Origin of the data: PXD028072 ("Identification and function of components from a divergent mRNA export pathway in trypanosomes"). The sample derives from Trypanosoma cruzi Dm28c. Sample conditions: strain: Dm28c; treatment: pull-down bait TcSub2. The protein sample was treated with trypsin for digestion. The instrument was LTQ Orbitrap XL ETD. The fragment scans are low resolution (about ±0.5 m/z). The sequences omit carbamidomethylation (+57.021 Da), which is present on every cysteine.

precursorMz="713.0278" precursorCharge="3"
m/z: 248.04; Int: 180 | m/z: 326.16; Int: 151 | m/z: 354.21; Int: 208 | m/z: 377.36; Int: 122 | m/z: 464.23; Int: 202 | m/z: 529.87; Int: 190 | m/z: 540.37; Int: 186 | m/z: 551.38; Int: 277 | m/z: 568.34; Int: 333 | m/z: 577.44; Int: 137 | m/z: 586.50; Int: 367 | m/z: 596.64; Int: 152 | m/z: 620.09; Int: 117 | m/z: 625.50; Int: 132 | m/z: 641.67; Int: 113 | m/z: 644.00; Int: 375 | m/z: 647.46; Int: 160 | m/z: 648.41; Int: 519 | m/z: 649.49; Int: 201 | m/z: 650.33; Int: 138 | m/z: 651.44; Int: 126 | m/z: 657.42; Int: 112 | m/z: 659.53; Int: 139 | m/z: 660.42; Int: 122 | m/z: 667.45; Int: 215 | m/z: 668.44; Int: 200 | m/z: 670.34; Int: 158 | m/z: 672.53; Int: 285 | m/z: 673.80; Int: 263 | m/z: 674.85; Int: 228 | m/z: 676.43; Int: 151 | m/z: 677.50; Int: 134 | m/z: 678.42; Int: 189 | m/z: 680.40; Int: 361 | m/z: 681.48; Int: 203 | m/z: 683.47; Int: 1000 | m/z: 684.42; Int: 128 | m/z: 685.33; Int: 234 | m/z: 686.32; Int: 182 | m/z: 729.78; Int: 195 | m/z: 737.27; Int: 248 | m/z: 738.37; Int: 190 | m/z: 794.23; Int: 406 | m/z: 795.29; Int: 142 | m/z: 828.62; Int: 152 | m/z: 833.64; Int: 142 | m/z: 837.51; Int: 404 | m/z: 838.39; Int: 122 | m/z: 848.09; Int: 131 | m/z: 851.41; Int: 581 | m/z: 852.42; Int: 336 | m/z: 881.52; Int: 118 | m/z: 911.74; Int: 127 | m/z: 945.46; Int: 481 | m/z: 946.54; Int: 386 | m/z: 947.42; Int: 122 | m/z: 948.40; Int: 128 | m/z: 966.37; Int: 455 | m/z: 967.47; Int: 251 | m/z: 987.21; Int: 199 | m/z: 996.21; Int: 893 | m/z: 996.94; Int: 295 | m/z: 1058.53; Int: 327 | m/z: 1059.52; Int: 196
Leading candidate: ATITKDDTVLLN(+0.98)GGGESSMVK
Estimated probability: 98%
PTMs: deamidation on N12
Elemental formula: C89H153N23O35S
Calculated mass: 2136.0620 Da
Matched intensity: 46%
Bonds covered: 11 of 20
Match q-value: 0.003
Precursor neutral mass: 2136.062 Da
Residues the ladder does not order: A1-V9, M19-V20
Peak assignments: 377.36 y3; 464.23 y4; 529.87 b10^2; 540.37 y11^2; 551.38 y5; 586.50 b11^2; 596.64 y12^2; 644.00 b12^2; 672.53 b13^2; 680.40 y6; 681.48 y6 13C; 737.27 y7; 794.23 y8 or b16^2; 837.51 b17^2; 851.41 y9; 852.42 y9 13C; 945.46 b9; 966.37 y10; 967.47 y10 13C; 996.21 b20^2; 1058.53 b10; 1059.52 b10 13C